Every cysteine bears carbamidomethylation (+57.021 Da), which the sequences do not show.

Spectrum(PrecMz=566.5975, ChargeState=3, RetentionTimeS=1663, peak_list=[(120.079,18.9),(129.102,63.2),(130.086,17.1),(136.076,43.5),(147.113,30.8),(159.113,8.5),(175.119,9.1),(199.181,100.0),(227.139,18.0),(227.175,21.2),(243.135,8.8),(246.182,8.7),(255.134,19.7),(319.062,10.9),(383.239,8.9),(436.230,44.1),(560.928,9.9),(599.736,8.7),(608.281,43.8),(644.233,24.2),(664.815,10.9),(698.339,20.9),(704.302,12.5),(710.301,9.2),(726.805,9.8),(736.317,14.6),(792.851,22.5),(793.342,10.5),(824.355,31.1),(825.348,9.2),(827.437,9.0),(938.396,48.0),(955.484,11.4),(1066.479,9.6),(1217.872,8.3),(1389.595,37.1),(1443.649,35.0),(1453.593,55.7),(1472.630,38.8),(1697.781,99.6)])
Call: LLEEM(+15.99)KNSEGDFNR
Conf.: 0.99
Other candidates: none in contention
Modified residues: oxidation on M5
Molecular formula: C70H112N20O27S
Calculated monoisotopic mass: 1696.7726 Da
Mass error: -1.2 ppm
Share of listed intensity explained: 52%
Bond coverage: 7 of 13
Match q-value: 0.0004
Protein match: TMEM205-like domain-containing protein (PF3D7_1237700, Q8I546)
Residues: 84-97
Protein's organism: Plasmodium falciparum
Precursor neutral mass: 1696.771 Da
Residues whose order the peaks leave open: E3-K6, S8-E9, G10-D11, F12-N13
Peak assignments:
- imm(F), 120.079
- y1, 175.119
- a2, 199.181
- b2, 227.175
- int. LE, 243.135
- y3, 436.230
- precursor-NH3 3+, 560.928
- y5, 608.281
- y12 2+, 736.317
- y13 2+, 792.851
- y7, 824.355
- y8, 938.396
- y12-H2O, 1453.593
- precursor, 1697.781

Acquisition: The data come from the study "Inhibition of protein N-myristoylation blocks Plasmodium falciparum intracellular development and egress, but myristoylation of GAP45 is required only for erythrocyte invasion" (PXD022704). Sample from Plasmodium falciparum 3D7. Conditions of this sample: strain: 3D7; material: schizont-stage parasites (saponin-lysed infected erythrocytes); treatment: vehicle (DMSO); time: 11 hours labelling, 34 to 45 hours post-invasion; medium: RPMI 1640 with Albumax II; extract: YnMyr-labelled proteins, neutravidin enriched. Proteolysis: trypsin. Instrument of acquisition: Q Exactive.